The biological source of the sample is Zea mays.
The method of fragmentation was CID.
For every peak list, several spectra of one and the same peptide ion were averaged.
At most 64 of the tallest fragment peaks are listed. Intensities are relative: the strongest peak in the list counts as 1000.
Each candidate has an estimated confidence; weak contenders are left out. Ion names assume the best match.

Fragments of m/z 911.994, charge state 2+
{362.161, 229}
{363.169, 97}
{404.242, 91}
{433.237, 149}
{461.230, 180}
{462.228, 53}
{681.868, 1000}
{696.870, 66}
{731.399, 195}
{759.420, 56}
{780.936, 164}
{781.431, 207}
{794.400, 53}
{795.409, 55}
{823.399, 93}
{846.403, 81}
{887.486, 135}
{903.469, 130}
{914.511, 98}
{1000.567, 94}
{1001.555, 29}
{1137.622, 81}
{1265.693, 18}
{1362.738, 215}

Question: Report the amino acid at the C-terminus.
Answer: That is lysine (K).

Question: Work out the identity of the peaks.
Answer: 404.242 is y4; 759.420 is y7; 887.486 is y8; 1000.567 is y9; 1137.622 is y10; 1265.693 is y11; 1362.738 is y12; 681.868 is y12 2+; 731.399 is y13 2+; 780.936 is y14 2+; 362.161 is b3; 461.230 is b4; 823.399 is b7; 794.400 is b14-H2O 2+; 433.237 is a4; 795.409 is a7; 903.469 is precursor-NH3 2+; 363.169 is internal PQH; 462.228 is b4 isotope; 781.431 is y14 2+ isotope; 1001.555 is y9 isotope

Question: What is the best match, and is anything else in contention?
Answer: {"FDVVPQHIQNQISVAK": "confident, 99%"}

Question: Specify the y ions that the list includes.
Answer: y4, y7, y8, y9, y10, y11, y12, y13 and y14.

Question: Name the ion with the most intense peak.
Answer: The m/z 681.868 peak is y12 2+, meaning the last 12 residues (PQHIQNQISVAK), charge 2+.